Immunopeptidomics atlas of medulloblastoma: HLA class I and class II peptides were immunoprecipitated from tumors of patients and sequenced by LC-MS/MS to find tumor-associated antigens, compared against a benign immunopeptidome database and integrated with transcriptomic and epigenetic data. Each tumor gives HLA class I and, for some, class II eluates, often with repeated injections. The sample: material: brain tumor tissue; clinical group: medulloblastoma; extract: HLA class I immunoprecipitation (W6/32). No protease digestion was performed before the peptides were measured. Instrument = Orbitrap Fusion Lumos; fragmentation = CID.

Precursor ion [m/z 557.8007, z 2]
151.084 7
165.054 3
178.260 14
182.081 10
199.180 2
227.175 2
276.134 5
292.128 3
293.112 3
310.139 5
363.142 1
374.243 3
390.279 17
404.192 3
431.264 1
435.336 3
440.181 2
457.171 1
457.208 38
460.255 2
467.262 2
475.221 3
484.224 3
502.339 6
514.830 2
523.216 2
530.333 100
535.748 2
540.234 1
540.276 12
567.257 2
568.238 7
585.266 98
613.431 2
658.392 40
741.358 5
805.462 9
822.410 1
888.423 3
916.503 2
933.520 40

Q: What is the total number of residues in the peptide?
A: 9 residues long.

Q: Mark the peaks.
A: 182.081 [y1] | 199.180 [a2] | 227.175 [b2] | 276.134 [int QF] | 292.128 [y2-H2O] | 293.112 [y2-NH3] | 310.139 [y2] | 374.243 [b3] | 404.192 [int QFQ] | 431.264 [b4] | 440.181 [y3-NH3] | 457.208 [y3] | 502.339 [a5] | 530.333 [b5] | 567.257 [y4-H2O] | 568.238 [y4-NH3] | 585.266 [y4] | 658.392 [b6] | 741.358 [y6] | 805.462 [b7] | 888.423 [y7] | 933.520 [b8]

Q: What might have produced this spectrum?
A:
1. LLFGVQFQY | firm

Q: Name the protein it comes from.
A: Prostaglandin G/H synthase 1 (PTGS1, P23219), residues 364 to 372.